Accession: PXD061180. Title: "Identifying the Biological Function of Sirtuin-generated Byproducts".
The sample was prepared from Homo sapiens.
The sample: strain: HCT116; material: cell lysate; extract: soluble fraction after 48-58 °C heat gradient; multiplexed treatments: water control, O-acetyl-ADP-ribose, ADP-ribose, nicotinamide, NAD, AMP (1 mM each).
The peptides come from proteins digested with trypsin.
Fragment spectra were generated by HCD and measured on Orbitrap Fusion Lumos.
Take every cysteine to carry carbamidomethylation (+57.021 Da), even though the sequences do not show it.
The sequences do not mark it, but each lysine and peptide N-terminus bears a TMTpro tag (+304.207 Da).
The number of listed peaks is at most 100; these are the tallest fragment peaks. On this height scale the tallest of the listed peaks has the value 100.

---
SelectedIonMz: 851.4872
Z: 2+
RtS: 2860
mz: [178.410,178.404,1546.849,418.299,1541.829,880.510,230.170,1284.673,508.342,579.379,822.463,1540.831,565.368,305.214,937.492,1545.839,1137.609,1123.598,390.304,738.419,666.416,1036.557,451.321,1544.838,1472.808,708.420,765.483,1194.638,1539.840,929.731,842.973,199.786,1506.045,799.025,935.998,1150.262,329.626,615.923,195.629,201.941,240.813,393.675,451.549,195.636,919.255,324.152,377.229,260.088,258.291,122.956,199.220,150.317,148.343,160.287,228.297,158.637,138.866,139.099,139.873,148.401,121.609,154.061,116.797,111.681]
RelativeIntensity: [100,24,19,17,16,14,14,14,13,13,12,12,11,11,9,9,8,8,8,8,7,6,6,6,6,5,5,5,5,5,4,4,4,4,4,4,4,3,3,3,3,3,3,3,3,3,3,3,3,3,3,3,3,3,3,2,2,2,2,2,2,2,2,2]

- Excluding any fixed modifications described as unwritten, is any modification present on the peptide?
  No, there is none to report.

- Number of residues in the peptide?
  Residue count: 10.

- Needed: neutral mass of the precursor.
  1700.960 Da. Working: subtract the proton mass 1.00728 from the m/z, then multiply by 2.

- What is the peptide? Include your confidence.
  LFTVDNEAGK
Posterior probability: 0.99
Other possibilities: none close

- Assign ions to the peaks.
  - intact tag, 305.214
- a1+, 390.304
- b1+, 418.299
- y1+, 451.321
- y2+, 508.342
- b2+, 565.368
- y3+, 579.379
- b3+, 666.416
- y4+, 708.420
- b4+, 765.483
- y5+, 822.463
- precursor-NH3++, 842.973
- b5+, 880.510
- y6+, 937.492
- y7+, 1036.557
- b7+, 1123.598
- y8+, 1137.609
- b8+, 1194.638
- y9+, 1284.673

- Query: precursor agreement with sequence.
  A theoretical m/z of 851.4870 puts the error at +0.2 ppm.